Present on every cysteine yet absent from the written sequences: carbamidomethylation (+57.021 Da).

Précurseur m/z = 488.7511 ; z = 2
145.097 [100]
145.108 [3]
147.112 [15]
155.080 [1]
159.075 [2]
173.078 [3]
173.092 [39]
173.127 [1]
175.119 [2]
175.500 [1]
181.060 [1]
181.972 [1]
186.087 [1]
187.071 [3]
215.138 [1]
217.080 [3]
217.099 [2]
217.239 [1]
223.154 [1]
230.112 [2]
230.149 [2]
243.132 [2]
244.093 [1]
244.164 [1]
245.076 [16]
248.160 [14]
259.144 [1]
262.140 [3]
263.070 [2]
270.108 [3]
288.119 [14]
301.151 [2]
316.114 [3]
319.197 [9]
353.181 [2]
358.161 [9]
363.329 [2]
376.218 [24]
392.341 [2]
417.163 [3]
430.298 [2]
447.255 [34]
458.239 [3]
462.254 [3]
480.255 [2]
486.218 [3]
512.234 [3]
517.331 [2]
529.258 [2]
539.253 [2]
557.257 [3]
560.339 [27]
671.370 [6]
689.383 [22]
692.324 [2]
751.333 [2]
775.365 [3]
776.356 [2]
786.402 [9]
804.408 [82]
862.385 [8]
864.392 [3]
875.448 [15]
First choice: TADELAGATK, probability 99%
Elemental formula: C40H69N11O17
Error: +0.4 ppm
Explained intensity: 86%
Backbone bonds with an ion: 9 of 9
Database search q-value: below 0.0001
Neutral mass: 975.488 Da
Order not shown by the fragments: none
Peaks accounted for: 145.097 -> a2 | 147.112 -> y1 | 155.080 -> b2-H2O | 159.075 -> internal-AD-CO | 173.092 -> b2 | 187.071 -> internal-AD | 215.138 -> internal-EL-CO | 217.080 -> internal-DE-CO | 230.112 -> internal-GAT | 230.149 -> y2-H2O | 243.132 -> internal-EL | 245.076 -> internal-DE | 248.160 -> y2 | 270.108 -> b3-H2O | 288.119 -> b3 | 301.151 -> internal-AGAT | 316.114 -> internal-ADE | 319.197 -> y3 | 358.161 -> internal-DEL | 376.218 -> y4 | 417.163 -> b4 | 447.255 -> y5 | 512.234 -> b5-H2O | 560.339 -> y6 | 671.370 -> y7-H2O | 689.383 -> y7 | 786.402 -> y8-H2O | 804.408 -> y8 | 875.448 -> y9

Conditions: The proteins were cleaved with trypsin. These are HCD spectra.